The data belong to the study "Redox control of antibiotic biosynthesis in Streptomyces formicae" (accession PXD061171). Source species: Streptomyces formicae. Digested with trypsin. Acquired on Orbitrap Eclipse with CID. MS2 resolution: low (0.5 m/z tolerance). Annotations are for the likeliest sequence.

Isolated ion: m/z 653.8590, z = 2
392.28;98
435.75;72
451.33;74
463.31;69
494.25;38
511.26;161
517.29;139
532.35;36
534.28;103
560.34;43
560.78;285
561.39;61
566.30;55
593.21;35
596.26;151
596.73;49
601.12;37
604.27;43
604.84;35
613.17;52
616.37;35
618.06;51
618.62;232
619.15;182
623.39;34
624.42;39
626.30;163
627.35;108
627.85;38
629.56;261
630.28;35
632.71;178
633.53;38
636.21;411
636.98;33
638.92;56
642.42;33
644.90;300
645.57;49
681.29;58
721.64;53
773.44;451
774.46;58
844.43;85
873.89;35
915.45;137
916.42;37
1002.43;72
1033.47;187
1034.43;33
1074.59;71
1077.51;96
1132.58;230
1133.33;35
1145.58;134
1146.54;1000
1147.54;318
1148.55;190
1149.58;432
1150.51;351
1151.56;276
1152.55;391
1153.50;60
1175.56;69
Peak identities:
* 534.28 = y_4
* 681.29 = y_5
* 844.43 = y_6
* 915.45 = y_7
* 392.28 = b_1
* 463.31 = b_2
* 626.30 = b_3
* 773.44 = b_4
* 1033.47 = b_6
* 1132.58 = b_7
* 517.29 = y_4-NH3
* 644.90 = parent-H2O 2+
* 774.46 = b_4 isotope
* 916.42 = y_7 isotope
* 1034.43 = b_6 isotope
Best hit: [TMTpro]-SAYFPYVR
Confidence: 99%
Molecular formula: C57[13C]7H92N12[15N]2O15 | Calculated mass: 1305.7042 Da | Precursor mass error: -0.6 ppm | Matched intensity: 24% | Bond coverage: 6 of 7 | From protein: Uncharacterized protein (KY5_0716, A0A291Q2N8) | Species: Streptomyces formicae | Order taken from the database: P5-Y6